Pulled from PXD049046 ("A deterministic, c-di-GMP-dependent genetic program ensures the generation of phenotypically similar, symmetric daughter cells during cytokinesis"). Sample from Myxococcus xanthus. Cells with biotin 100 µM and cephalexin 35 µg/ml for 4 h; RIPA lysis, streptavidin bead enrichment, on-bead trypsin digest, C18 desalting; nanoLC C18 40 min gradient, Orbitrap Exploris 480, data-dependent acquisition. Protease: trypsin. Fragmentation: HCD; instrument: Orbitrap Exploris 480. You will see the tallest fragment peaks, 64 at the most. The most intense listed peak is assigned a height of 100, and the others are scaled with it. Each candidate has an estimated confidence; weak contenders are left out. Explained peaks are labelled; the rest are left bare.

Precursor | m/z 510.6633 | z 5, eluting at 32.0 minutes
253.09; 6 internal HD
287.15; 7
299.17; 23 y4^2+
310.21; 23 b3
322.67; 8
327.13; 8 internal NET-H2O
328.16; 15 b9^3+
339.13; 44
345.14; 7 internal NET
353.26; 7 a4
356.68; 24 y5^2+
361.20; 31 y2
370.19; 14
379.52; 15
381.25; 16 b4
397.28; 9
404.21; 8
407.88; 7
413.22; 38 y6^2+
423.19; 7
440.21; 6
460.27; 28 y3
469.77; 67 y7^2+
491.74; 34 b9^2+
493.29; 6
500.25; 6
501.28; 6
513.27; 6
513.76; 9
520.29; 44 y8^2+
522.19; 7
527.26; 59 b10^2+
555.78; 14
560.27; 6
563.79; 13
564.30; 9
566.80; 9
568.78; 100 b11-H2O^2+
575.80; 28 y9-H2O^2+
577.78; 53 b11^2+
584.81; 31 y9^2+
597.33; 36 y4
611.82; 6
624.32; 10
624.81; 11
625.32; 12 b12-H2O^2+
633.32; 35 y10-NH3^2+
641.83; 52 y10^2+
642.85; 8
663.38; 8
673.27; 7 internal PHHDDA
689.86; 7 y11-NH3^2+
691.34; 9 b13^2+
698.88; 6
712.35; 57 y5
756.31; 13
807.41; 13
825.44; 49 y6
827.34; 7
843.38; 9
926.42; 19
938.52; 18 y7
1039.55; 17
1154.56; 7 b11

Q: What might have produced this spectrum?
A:
1. PLVAPHHDDATLNETLLDHVWR (high)

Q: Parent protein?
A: Oxidoredutase membrane subunit, NrfD family (MXAN_6080, Q1CZF8), residues 17 to 38.

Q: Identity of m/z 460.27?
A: The peak at m/z 460.27 is y3: the last 3 residues (VWR), charge 1+.

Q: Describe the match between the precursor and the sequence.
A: Since the calculated m/z is 510.6637, the error works out to -0.8 ppm.